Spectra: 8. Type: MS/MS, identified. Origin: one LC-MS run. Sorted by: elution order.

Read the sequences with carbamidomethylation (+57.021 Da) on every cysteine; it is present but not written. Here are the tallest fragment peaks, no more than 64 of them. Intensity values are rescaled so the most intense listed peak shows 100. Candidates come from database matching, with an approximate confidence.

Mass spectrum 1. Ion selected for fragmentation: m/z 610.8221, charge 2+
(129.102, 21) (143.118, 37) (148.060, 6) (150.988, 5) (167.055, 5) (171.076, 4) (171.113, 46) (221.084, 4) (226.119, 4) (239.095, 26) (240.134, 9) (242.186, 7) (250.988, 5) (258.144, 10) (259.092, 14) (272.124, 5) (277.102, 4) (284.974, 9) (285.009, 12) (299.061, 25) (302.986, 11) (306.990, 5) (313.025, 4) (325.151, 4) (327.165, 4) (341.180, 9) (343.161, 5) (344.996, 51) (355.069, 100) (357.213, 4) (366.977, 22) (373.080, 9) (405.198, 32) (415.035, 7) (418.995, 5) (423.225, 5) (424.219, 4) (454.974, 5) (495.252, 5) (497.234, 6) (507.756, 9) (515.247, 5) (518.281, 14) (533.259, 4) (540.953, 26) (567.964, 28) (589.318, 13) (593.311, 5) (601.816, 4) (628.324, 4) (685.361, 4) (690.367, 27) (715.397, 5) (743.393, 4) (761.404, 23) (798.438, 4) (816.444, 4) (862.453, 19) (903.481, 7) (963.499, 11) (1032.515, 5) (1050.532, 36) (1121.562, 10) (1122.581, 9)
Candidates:
1. VASTTATALKEE - firm
Source protein: Beta,beta-carotene 15,15'-dioxygenase (BCO1, Q9HAY6)
Taxon: Homo sapiens
Observed mass: 1219.630 Da
Order not shown by the fragments: none
Assignments:
148.060	y1
277.102	y2
405.198	y3
518.281	y4
589.318	y5
690.367	y6
761.404	y7
862.453	y8
963.499	y9
1050.532	y10
1121.562	y11
171.113	b2
258.144	b3
816.444	b9
259.092	y2-H2O
743.393	y7-H2O
1032.515	y10-H2O
240.134	b3-H2O
341.180	b4-H2O
798.438	b9-H2O
143.118	a2
601.816	prec-H2O++
242.186	int LK
357.213	int ATAL

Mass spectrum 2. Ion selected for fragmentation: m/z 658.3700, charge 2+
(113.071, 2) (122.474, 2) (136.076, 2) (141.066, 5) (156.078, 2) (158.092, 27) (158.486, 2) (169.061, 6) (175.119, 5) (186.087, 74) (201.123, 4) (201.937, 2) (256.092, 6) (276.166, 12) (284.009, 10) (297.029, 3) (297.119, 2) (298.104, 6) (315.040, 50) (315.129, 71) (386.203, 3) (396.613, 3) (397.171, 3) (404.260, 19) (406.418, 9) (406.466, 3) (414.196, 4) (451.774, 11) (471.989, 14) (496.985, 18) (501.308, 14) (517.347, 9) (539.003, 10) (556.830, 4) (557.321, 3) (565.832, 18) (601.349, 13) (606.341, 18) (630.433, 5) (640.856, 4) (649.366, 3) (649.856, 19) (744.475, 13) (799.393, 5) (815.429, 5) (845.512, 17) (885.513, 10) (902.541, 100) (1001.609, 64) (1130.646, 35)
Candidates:
1. NAEVGTNLIKVAS - good
Source protein: Beta,beta-carotene 15,15'-dioxygenase (BCO1, Q9HAY6)
Taxon: Homo sapiens
Observed mass: 1314.725 Da
Order not shown by the fragments: K10-S13
Assignments:
404.260	y4
517.347	y5
630.433	y6
744.475	y7
845.512	y8
902.541	y9
451.774	y9++
1001.609	y10
501.308	y10++
1130.646	y11
565.832	y11++
601.349	y12++
186.087	b2
315.129	b3
414.196	b4
799.393	b8
885.513	y9-NH3
556.830	y11-H2O++
557.321	y11-NH3++
169.061	b2-NH3
297.119	b3-H2O
298.104	b3-NH3
397.171	b4-NH3
158.092	a2
649.366	prec-H2O++
649.856	prec-NH3++

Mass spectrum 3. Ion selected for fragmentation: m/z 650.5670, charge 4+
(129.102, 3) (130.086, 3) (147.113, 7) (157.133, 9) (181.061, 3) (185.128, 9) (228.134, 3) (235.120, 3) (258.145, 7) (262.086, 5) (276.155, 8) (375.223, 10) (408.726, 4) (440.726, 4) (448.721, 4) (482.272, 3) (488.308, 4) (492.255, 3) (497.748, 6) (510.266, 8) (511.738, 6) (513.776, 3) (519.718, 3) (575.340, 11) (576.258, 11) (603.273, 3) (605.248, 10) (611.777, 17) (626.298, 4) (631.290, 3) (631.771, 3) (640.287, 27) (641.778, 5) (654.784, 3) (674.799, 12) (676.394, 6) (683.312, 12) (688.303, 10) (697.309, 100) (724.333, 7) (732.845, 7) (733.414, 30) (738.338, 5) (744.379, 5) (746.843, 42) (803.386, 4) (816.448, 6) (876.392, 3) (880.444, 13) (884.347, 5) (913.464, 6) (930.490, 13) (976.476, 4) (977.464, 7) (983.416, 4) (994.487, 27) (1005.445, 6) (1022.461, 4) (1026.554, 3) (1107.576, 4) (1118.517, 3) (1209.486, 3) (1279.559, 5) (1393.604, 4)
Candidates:
1. LATSHPHYDEAGNVLNM(ox)GTSIVEK - firm
Source protein: Beta,beta-carotene 15,15'-dioxygenase (BCO1, Q9HAY6)
Taxon: Homo sapiens
Observed mass: 2598.239 Da
Order not shown by the fragments: L1-A2, T3-H5, P6-H7, Y8-D9, G18-T19
Assignments:
147.113	y1
276.155	y2
375.223	y3
488.308	y4
575.340	y5
733.414	y7
880.444	y8
440.726	y8++
994.487	y9
497.748	y9++
1107.576	y10
185.128	b2
510.266	b5
744.379	b7
1022.461	b9
511.738	b9++
576.258	b10++
611.777	b11++
1279.559	b12
640.287	b12++
1393.604	b13
697.309	b13++
746.843	b14++
803.386	b15++
129.102	y1-H2O
130.086	y1-NH3
258.145	y2-H2O
816.448	y8-CH4SO
408.726	y8-CH4SO++
930.490	y9-CH4SO
976.476	y9-H2O
977.464	y9-NH3
492.255	b5-H2O
688.303	b13-H2O++
738.338	b14-NH3++
157.133	a2
482.272	a5
228.134	int LN
235.120	int HP
262.086	int NM(ox)

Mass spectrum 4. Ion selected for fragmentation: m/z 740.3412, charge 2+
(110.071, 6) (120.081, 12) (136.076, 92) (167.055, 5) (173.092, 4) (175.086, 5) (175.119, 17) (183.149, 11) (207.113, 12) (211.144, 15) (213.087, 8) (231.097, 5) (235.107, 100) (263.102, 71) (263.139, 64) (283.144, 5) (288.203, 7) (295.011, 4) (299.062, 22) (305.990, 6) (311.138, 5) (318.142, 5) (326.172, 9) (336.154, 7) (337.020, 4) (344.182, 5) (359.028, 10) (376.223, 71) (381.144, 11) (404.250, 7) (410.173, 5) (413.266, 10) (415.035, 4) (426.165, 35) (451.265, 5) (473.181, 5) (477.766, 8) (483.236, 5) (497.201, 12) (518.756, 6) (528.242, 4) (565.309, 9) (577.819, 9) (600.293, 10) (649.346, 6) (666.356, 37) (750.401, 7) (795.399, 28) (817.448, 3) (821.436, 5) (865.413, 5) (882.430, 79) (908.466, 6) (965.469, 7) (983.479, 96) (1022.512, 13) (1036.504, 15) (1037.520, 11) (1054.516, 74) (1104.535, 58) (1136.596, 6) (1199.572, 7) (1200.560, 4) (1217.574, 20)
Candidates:
1. DFYATSETNYIR - firm
Source protein: Beta,beta-carotene 15,15'-dioxygenase (BCO1, Q9HAY6)
Taxon: Homo sapiens
Observed mass: 1478.668 Da
Order not shown by the fragments: D1-F2
Assignments:
175.119	y1
288.203	y2
451.265	y3
565.309	y4
666.356	y5
795.399	y6
882.430	y7
983.479	y8
1054.516	y9
1217.574	y10
263.102	b2
426.165	b3
497.201	b4
965.469	y8-H2O
483.236	y8-H2O++
1036.504	y9-H2O
518.756	y9-H2O++
1199.572	y10-H2O
1200.560	y10-NH3
600.293	y10-H2O++
235.107	a2
173.092	int AT
213.087	int ET-H2O
231.097	int ET
283.144	int FY-CO
311.138	int FY
318.142	int YAT-H2O
336.154	int YAT
120.081	imm F
136.076	imm Y

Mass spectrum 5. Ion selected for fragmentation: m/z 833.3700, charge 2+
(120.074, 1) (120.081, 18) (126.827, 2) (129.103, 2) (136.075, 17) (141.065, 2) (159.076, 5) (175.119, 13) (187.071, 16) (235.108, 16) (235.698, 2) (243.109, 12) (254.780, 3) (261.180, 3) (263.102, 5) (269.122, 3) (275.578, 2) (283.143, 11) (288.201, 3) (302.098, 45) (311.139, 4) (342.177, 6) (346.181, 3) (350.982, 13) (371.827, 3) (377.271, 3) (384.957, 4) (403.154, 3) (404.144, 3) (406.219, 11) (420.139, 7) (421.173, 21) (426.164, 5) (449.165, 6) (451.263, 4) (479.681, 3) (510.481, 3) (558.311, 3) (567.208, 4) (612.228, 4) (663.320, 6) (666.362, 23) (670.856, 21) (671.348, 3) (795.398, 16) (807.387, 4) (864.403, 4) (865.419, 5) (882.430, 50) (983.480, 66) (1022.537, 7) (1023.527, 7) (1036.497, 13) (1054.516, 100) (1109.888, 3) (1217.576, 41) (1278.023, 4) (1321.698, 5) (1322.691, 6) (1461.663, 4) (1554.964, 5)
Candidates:
1. GEDFYATSETNYIR - firm
Source protein: Beta,beta-carotene 15,15'-dioxygenase (BCO1, Q9HAY6)
Taxon: Homo sapiens
Observed mass: 1664.725 Da
Order not shown by the fragments: G1-E2, T10-N11
Assignments:
175.119	y1
288.201	y2
451.263	y3
666.362	y5
795.398	y6
882.430	y7
983.480	y8
1054.516	y9
1217.576	y10
187.071	b2
302.098	b3
449.165	b4
612.228	b5
1036.497	y9-H2O
1461.663	y12-H2O
159.076	a2
421.173	a4
235.108	int YA
263.102	int DF
283.143	int FY-CO
311.139	int FY
426.164	int DFY
120.081	imm F
136.075	imm Y

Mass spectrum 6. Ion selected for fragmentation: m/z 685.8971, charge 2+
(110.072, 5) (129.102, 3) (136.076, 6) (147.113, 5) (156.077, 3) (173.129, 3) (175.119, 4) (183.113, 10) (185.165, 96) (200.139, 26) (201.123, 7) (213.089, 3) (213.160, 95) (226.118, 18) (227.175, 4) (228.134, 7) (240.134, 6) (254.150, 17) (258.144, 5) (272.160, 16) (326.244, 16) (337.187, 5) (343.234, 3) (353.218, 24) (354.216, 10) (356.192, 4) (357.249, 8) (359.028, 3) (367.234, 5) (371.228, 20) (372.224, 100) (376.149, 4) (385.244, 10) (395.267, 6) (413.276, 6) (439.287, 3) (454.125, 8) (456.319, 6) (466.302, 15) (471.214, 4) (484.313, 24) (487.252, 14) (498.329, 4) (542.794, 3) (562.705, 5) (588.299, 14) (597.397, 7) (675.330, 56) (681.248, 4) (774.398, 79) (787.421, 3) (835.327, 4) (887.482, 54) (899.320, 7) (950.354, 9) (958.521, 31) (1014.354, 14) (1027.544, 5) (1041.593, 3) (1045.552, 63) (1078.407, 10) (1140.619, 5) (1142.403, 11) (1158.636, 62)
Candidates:
1. VILSAIVSTDPQK - firm
Source protein: Beta,beta-carotene 15,15'-dioxygenase (BCO1, Q9HAY6)
Taxon: Homo sapiens
Observed mass: 1369.780 Da
Order not shown by the fragments: V1-I2, P11-Q12
Assignments:
147.113	y1
372.224	y3
487.252	y4
588.299	y5
675.330	y6
774.398	y7
887.482	y8
958.521	y9
1045.552	y10
1158.636	y11
213.160	b2
326.244	b3
413.276	b4
484.313	b5
597.397	b6
129.102	y1-H2O
258.144	y2-NH3
354.216	y3-H2O
1027.544	y10-H2O
1140.619	y11-H2O
395.267	b4-H2O
466.302	b5-H2O
185.165	a2
456.319	a5
173.129	int LS-CO
183.113	int LS-H2O
201.123	int LS
213.089	int DP
226.118	int PQ
227.175	int IL
254.150	int LSA-H2O
272.160	int LSA
371.228	int SAIV
385.244	int ILSA

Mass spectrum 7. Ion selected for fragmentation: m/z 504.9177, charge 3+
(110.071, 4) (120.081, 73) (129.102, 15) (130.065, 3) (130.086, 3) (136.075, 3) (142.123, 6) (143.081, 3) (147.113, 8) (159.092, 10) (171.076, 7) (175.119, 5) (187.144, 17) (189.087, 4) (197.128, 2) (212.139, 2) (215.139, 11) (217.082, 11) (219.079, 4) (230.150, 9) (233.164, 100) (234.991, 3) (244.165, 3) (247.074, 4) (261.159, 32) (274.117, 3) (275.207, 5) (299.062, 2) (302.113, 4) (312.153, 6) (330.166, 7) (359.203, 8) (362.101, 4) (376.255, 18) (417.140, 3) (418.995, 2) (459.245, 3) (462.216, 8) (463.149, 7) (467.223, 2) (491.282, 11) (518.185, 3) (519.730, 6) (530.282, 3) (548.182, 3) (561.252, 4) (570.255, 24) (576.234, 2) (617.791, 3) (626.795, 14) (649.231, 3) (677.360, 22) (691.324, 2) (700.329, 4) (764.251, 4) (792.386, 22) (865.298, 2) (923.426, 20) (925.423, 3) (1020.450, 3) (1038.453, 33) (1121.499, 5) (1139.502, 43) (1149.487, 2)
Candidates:
1. LFITDMDWDTKK - firm
Source protein: Beta,beta-carotene 15,15'-dioxygenase (BCO1, Q9HAY6)
Taxon: Homo sapiens
Observed mass: 1511.731 Da
Order not shown by the fragments: none
Assignments:
147.113	y1
275.207	y2
376.255	y3
491.282	y4
677.360	y5
792.386	y6
923.426	y7
462.216	y7++
1038.453	y8
519.730	y8++
1139.502	y9
570.255	y9++
626.795	y10++
700.329	y11++
467.223	y11+++
261.159	b2
129.102	y1-H2O
130.086	y1-NH3
1020.450	y8-H2O
1121.499	y9-H2O
561.252	y9-H2O++
617.791	y10-H2O++
691.324	y11-H2O++
233.164	a2
187.144	int IT-CO
189.087	int TD-CO
197.128	int IT-H2O
212.139	int TK-H2O
215.139	int IT
217.082	int TD
219.079	int DM-CO
230.150	int TK
247.074	int DM
274.117	int DW-CO
302.113	int DW
312.153	int ITD-H2O
330.166	int ITD
362.101	int DMD
417.140	int DWD
463.149	int TDMD
518.185	int DWDT
548.182	int DMDW
120.081	imm F
159.092	imm W

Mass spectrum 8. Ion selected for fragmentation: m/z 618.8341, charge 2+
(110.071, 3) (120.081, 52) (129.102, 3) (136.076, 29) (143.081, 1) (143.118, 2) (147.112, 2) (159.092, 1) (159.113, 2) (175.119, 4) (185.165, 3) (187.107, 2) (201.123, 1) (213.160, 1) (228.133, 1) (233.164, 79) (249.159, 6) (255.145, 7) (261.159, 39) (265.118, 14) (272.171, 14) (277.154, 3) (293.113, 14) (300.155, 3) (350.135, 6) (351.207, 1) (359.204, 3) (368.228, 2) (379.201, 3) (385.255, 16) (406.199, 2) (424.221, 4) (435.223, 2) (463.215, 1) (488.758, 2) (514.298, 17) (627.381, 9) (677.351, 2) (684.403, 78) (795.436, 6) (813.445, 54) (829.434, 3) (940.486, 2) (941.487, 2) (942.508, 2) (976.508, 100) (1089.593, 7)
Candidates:
1. FLYEGLELPR - firm
Source protein: Beta,beta-carotene 15,15'-dioxygenase (BCO1, Q9HAY6)
Taxon: Homo sapiens
Observed mass: 1235.654 Da
Order not shown by the fragments: none
Assignments:
175.119	y1
272.171	y2
385.255	y3
514.298	y4
627.381	y5
684.403	y6
813.445	y7
976.508	y8
488.758	y8++
1089.593	y9
261.159	b2
424.221	b3
255.145	y2-NH3
368.228	y3-NH3
795.436	y7-H2O
233.164	a2
249.159	int LY-CO
265.118	int YE-CO
277.154	int LY
293.113	int YE
300.155	int EGL
350.135	int YEG
406.199	int LYE
463.215	int LYEG
120.081	imm F
136.076	imm Y

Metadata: Derived from Homo sapiens. Fragmentation = HCD.